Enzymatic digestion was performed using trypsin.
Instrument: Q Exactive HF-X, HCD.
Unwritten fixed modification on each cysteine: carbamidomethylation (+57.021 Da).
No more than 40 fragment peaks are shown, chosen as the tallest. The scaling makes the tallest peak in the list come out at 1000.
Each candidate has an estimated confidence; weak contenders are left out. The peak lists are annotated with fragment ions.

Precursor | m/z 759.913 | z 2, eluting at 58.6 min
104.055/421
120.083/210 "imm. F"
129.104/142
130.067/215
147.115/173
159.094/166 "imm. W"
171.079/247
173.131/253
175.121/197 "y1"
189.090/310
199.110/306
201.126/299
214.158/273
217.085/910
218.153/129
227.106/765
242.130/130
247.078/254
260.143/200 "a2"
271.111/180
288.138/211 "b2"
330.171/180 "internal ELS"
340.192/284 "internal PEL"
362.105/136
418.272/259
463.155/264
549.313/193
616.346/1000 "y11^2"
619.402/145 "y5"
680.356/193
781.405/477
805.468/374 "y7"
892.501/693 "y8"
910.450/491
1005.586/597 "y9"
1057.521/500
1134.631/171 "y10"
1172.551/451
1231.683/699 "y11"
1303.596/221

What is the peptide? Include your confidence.
WTPELSGEALFIR (near certain)